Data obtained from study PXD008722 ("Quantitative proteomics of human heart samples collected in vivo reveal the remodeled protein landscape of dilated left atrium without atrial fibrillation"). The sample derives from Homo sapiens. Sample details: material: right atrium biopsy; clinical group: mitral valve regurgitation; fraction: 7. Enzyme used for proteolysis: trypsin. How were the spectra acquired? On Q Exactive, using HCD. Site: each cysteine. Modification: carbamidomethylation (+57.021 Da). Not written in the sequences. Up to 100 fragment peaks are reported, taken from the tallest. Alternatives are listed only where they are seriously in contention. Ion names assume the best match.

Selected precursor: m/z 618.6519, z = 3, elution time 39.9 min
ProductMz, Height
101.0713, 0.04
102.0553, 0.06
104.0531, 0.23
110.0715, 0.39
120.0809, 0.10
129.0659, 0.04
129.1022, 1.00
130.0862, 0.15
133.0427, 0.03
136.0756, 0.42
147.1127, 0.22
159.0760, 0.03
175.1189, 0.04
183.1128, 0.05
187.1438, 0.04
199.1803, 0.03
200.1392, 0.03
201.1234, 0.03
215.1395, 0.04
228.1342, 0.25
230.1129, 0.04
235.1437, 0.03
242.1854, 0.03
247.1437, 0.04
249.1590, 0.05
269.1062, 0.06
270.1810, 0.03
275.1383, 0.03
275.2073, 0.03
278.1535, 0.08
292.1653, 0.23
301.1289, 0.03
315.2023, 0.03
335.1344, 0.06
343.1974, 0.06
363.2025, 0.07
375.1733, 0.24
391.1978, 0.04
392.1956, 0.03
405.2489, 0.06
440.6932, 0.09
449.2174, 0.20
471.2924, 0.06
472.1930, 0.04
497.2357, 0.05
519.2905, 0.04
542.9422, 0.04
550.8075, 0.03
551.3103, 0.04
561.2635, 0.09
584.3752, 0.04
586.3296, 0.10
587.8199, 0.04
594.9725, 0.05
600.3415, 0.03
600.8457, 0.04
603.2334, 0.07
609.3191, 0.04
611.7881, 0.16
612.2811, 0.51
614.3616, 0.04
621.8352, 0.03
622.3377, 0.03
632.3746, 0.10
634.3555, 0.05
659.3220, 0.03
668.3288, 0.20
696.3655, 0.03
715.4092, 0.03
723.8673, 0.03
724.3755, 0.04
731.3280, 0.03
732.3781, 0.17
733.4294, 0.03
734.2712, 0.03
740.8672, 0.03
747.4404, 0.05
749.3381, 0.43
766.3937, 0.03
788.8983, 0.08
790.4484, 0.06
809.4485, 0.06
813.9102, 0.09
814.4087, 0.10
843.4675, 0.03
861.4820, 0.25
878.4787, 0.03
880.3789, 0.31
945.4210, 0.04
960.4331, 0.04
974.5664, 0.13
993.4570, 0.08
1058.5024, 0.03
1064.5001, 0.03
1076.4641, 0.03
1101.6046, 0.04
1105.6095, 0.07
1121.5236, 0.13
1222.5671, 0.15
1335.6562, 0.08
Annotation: 147.1127 = y1, 278.1535 = y2, 392.1956 = y3, 449.2174 = y4, 612.2811 = y5, 749.3381 = y6, 375.1733 = y6++, 880.3789 = y7, 440.6932 = y7++, 993.4570 = y8, 497.2357 = y8++, 1064.5001 = y9, 1121.5236 = y10, 561.2635 = y10++, 1222.5671 = y11, 611.7881 = y11++, 1335.6562 = y12, 668.3288 = y12++, 732.3781 = y13++, 813.9102 = y14++, 542.9422 = y14+++, 594.9725 = y16+++, 129.0659 = b2, 228.1342 = b3, 391.1978 = b4, 519.2905 = b5, 632.3746 = b6, 733.4294 = b7, 790.4484 = b8, 861.4820 = b9, 974.5664 = b10, 1105.6095 = b11, 621.8352 = b12++, 788.8983 = b15++, 129.1022 = y1-H2O, 130.0862 = y1-NH3, 659.3220 = y12-H2O++, 723.8673 = y13-NH3++, 614.3616 = b6-H2O, 715.4092 = b7-H2O, 843.4675 = b9-H2O, 101.0713 = a2, 200.1392 = a3, 363.2025 = a4, 159.0760 = internal TG, 187.1438 = internal LT-CO, 215.1395 = internal LT, 230.1129 = internal TGA, 242.1854 = internal KL, 269.1062 = internal MH, 292.1653 = internal YK, 301.1289 = internal HY, 335.1344 = internal YGN, 343.1974 = internal LTGA, 405.2489 = internal YKL, 472.1930 = internal HYGN, 104.0531 = immonium M, 110.0715 = immonium H, 136.0756 = immonium Y, 622.3377 = b12++ 13C, 724.3755 = y13-NH3++ 13C, 814.4087 = y14++ 13C
Plausible peptides:
  AGVYKLTGAIMHYGNMK: confident
Elemental formula: C83H132N22O22S2; Intensity explained: 83%; Bonds covered: 16 of 16; Protein: Myosin-6 (MYH6, P13533); Observed mass: 1852.934 Da